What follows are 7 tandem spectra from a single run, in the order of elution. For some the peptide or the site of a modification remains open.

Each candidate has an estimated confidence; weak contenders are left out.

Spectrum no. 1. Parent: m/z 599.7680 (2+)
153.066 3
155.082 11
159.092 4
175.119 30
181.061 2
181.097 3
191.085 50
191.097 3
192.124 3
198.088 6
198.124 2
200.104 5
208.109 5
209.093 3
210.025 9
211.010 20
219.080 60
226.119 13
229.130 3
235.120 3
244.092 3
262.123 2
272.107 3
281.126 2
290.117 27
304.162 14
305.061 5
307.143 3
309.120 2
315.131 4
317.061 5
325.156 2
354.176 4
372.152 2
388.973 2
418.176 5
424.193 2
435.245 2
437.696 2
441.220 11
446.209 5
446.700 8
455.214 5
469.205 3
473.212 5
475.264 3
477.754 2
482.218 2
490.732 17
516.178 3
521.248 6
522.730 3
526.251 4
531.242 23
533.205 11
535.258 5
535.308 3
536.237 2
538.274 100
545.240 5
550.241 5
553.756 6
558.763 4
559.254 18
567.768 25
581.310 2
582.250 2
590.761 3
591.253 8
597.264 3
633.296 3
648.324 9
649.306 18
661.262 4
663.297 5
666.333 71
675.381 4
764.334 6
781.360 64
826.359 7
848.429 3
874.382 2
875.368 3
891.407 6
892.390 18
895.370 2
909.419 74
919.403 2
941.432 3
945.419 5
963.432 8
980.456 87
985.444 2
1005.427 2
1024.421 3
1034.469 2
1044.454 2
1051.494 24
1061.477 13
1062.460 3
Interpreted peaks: 175.119 (y1), 304.162 (y2), 441.220 (y3), 538.274 (y4), 666.333 (y5), 781.360 (y6), 909.419 (y7), 455.214 (y7 2+), 980.456 (y8), 490.732 (y8 2+), 1051.494 (y9), 526.251 (y9 2+), 219.080 (b2), 290.117 (b3), 418.176 (b4), 533.205 (b5), 661.262 (b6), 895.370 (b8), 1024.421 (b9), 424.193 (y3-NH3), 521.248 (y4-NH3), 648.324 (y5-H2O), 649.306 (y5-NH3), 325.156 (y5-NH3 2+), 764.334 (y6-NH3), 891.407 (y7-H2O), 892.390 (y7-NH3), 446.209 (y7-H2O 2+), 446.700 (y7-NH3 2+), 963.432 (y8-NH3), 482.218 (y8-NH3 2+), 1034.469 (y9-NH3), 155.082 (b2-CH4SO), 226.119 (b3-CH4SO), 272.107 (b3-H2O), 354.176 (b4-CH4SO), 469.205 (b5-CH4SO), 516.178 (b5-NH3), 597.264 (b6-CH4SO), 191.085 (a2), 262.123 (a3), 567.768 (prec-CH4SO 2+), 590.761 (prec-H2O 2+), 591.253 (prec-NH3 2+), 200.104 (AQ internal), 235.120 (PH internal), 244.092 (QD internal), 315.131 (AQD internal), 372.152 (QDQ internal)
Rank 1: M(+15.99)AAQDQPHER
Reliability: 99%
Specificity: one end was not made by the enzyme; Stretches of unproven order: none

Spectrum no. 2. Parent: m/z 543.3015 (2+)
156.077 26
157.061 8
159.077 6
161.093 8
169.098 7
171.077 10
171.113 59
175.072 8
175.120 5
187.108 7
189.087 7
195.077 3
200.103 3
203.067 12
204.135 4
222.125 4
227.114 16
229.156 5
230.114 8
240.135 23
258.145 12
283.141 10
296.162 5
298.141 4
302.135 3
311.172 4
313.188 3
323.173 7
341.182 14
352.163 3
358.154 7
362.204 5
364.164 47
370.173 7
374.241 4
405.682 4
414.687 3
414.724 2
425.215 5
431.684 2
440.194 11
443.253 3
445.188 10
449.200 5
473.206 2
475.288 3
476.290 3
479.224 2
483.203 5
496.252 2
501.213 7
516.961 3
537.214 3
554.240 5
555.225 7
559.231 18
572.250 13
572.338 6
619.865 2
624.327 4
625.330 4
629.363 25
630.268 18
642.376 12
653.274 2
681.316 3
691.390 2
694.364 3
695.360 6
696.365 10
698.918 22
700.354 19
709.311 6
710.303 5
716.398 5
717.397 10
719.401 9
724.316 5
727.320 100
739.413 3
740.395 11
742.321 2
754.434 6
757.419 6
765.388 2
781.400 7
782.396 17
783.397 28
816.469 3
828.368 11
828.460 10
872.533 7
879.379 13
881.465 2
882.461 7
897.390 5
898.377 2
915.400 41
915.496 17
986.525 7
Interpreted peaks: 204.135 (y2), 374.241 (y4), 475.288 (y5), 572.338 (y6), 629.363 (y7), 757.419 (y8), 828.460 (y9), 915.496 (y10), 986.525 (y11), 171.113 (b2), 258.145 (b3), 882.461 (b10), 187.108 (y2-NH3), 739.413 (y8-H2O), 740.395 (y8-NH3), 240.135 (b3-H2O), 311.172 (b4-H2O), 496.252 (b6-H2O), 230.114 (ASA internal), 283.141 (QGP internal)
Rank 1: VASAQGPTGLGK
Reliability: 99%
Specificity: one end was not made by the enzyme; Stretches of unproven order: G9-L10, G11-K12

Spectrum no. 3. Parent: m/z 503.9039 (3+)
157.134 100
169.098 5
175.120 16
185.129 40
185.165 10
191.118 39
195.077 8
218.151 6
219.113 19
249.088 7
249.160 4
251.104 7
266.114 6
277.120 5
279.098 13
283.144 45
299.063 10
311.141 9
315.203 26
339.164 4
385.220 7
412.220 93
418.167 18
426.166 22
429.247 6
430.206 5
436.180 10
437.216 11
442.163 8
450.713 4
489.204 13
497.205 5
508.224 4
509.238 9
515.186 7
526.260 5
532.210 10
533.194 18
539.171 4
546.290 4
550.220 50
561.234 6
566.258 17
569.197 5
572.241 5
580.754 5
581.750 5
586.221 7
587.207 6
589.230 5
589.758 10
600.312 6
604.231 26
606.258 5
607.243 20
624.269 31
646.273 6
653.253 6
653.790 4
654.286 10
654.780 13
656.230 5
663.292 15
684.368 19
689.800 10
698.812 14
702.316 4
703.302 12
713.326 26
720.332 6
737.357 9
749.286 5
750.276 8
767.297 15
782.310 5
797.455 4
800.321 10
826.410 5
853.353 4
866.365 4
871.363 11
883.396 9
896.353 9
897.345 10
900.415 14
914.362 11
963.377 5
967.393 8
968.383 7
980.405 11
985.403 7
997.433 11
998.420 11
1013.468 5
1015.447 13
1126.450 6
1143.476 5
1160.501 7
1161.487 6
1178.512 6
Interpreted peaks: -
Rank 1: unidentified

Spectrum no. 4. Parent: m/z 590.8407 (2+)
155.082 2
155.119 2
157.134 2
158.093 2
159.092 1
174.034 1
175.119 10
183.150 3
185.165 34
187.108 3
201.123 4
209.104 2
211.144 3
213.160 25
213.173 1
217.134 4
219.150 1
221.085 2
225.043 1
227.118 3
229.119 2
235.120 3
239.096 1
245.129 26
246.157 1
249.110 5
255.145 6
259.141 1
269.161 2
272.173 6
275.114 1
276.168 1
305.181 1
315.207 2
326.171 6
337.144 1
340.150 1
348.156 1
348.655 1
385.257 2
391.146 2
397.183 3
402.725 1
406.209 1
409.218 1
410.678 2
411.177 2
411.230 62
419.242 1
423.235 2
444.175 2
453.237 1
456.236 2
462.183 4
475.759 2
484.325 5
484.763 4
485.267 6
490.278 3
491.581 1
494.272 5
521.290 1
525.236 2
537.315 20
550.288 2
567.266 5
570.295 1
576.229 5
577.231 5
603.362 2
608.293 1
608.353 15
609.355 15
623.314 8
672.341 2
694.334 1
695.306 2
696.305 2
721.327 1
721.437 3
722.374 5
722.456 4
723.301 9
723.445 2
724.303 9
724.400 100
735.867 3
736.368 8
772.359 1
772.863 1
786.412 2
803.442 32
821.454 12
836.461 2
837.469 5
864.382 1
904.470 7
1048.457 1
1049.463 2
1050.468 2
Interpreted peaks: 175.119 (y1), 272.173 (y2), 385.257 (y3), 484.325 (y4), 724.400 (y6), 821.454 (y7), 411.230 (y7 2+), 484.763 (y8 2+), 213.160 (b2), 158.093 (y1-NH3), 255.145 (y2-NH3), 803.442 (y7-H2O), 475.759 (y8-H2O 2+), 185.165 (a2), 183.150 (LP-CO internal), 201.123 (EV-CO internal), 211.144 (LP internal), 217.134 (FP-CO internal), 229.119 (EV internal), 245.129 (FP internal), 340.150 (E(-18.01)EV internal), 453.237 (E(-18.01)EVL internal), 550.288 (PE(-18.01)EVL internal)
Rank 1: LVFPE(-18.01)EVLPR
Reliability: 45%
Other possibilities: LVFPEE(-18.01)VLPR [45%]
Same sequence; the site is what is uncertain.

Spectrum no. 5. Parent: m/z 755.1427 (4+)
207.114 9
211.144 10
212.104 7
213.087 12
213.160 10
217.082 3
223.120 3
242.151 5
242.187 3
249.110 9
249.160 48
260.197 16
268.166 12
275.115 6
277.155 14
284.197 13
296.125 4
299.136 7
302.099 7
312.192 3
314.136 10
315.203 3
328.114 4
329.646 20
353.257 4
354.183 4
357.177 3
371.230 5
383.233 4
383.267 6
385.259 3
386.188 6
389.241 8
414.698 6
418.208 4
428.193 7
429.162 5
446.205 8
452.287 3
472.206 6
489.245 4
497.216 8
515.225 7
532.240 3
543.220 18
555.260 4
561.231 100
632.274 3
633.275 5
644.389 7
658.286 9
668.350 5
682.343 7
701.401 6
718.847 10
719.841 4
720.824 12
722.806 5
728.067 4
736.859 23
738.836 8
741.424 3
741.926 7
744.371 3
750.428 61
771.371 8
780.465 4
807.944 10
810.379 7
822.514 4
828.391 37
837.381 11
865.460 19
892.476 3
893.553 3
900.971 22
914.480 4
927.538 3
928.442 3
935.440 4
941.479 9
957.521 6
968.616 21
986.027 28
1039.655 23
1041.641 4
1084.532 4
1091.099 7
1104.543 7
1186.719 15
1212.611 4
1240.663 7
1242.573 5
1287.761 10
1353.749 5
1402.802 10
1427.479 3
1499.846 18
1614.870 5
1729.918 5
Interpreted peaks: 260.197 (y2), 389.241 (y3), 968.616 (y8), 1039.655 (y9), 1186.719 (y10), 1287.761 (y11), 644.389 (y11 2+), 1402.802 (y12), 1499.846 (y13), 750.428 (y13 2+), 1614.870 (y14), 807.944 (y14 2+), 1729.918 (y15), 865.460 (y15 2+), 900.971 (y16 2+), 957.521 (y17 2+), 986.027 (y18 2+), 1091.099 (y20 2+), 914.480 (y26 3+), 277.155 (b2), 837.381 (b8), 1104.543 (b11), 242.187 (y2-H2O), 371.230 (y3-H2O), 741.424 (y13-H2O 2+), 741.926 (y13-NH3 2+), 892.476 (y16-NH3 2+), 249.160 (a2), 212.104 (PGG internal), 242.151 (GLA internal), 268.166 (PLG internal), 284.197 (LGL internal), 296.125 (PDT-H2O internal), 299.136 (PGGS internal), 302.099 (ADD internal), 314.136 (PDT internal), 328.114 (DDP internal), 357.177 (GLAD internal), 429.162 (DPDT internal), 446.205 (PGGSF internal), 452.287 (E(-18.01)LKV internal), 532.240 (PDTFA internal), 561.231 (PGGSFD internal)
Rank 1: LYPGGSFDPLGLADDPDTFAE(-18.01)LKVKEIK
Reliability: 70%
Other possibilities: LYPGGSFDPLGLADDPDTFAELKVKE(-18.01)IK [10%]; anything else [20%]
Same sequence; the site is what is uncertain.

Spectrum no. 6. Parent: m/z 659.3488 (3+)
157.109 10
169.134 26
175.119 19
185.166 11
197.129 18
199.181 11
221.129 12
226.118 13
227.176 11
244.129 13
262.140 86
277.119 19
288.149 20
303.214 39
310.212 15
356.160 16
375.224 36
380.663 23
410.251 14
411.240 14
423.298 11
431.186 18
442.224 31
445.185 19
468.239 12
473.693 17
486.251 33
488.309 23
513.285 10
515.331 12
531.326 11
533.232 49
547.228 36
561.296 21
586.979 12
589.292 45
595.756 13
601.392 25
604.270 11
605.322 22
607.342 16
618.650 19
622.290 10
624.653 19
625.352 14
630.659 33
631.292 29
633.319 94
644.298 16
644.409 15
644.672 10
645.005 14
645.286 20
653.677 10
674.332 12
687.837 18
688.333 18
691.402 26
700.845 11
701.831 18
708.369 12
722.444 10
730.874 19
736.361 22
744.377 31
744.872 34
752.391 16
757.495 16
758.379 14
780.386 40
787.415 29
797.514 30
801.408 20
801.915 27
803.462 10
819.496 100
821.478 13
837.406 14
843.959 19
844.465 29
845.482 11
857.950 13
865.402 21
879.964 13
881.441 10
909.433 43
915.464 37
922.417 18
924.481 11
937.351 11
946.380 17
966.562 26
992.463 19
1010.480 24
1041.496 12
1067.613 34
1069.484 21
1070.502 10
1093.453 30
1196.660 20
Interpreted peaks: -
Rank 1: unassigned

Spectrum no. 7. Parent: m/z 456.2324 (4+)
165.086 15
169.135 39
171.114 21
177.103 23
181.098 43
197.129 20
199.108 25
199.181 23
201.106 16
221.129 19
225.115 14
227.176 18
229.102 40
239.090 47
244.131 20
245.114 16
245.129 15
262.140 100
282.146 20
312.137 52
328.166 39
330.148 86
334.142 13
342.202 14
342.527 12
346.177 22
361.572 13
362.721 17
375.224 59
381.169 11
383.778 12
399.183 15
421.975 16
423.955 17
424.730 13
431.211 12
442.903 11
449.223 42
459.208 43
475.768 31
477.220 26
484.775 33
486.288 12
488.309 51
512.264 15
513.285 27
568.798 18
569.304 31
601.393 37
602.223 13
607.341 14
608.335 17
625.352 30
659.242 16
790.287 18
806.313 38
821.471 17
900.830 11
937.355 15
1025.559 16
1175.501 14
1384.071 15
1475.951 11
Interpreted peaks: 399.183 (y3), 512.264 (y4), 625.352 (y5), 821.471 (y7), 484.775 (y8 2+), 229.102 (b2), 330.148 (b3), 477.220 (b4), 381.169 (y3-H2O), 607.341 (y5-H2O), 608.335 (y5-NH3), 475.768 (y8-H2O 2+), 312.137 (b3-H2O), 459.208 (b4-H2O), 201.106 (a2), 449.223 (a4), 328.166 (PTF-H2O internal), 346.177 (PTF internal)
Rank 1: MPTFFETFPVLLLDK and an aluminium ion in place of three protons (+23.958 Da), position not fixed by the fragments
Reliability: 90%

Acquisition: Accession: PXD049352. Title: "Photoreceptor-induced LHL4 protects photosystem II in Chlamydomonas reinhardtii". Species of origin: Chlamydomonas reinhardtii. Mildly lysed cells crosslinked with DMTMM, thylakoids purified and separated by BN-PAGE; LHL4 bands excised, re-crosslinked, in-gel digested; 180 min LC gradient, Orbitrap Exploris 480, stepped HCD, charge 3-8. The protein sample was treated with trypsin for digestion. Acquired on Orbitrap Exploris 480.